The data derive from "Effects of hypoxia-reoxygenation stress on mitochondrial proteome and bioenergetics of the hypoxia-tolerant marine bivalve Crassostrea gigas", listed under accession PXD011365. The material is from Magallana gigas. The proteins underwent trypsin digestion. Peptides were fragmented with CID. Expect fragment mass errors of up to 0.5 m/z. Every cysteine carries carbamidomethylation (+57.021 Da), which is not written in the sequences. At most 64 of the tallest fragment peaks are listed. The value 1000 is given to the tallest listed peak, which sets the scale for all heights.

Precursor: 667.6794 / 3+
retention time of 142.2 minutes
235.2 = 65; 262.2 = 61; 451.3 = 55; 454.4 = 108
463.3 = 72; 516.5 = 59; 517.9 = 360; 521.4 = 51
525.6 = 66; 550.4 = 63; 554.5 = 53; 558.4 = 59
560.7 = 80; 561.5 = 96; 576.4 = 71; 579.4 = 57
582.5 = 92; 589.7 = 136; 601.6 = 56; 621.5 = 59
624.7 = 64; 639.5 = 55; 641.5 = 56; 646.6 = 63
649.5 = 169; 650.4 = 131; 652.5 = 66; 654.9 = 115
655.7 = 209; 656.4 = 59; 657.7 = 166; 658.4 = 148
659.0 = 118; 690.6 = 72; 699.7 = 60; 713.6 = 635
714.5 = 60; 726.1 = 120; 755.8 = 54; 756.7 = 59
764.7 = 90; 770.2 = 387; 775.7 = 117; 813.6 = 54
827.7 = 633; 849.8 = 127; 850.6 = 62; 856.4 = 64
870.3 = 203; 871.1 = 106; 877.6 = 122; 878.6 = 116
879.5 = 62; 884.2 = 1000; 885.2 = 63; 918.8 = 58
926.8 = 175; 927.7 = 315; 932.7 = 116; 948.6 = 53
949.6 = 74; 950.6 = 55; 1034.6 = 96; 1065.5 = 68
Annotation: y2 +DK = 262.2, y5 +FKD = 652.5, y9 = 1034.6, y9++ = 517.9, y10++ +E = 582.5, y12++ +VY = 713.6, y13++ +L = 770.2, y14++ +D = 827.7, y15++ +L = 884.2, y15+++ = 589.7, y16++ +S = 927.7, b2 +FS = 235.2, b4 +LD = 463.3, b5 +L = 576.4, b15++ = 870.3, y11-H2O++ = 654.9, b5-H2O = 558.4
Leading candidate: FSLDLVYEPTAIFKDDK, very strong, 99%
Elemental formula: C94H141N19O29
Theoretical neutral mass: 2000.0143 Da
Share of listed intensity explained: 52%
Bond coverage: 9 of 16
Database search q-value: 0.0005
Observed mass: 2000.016 Da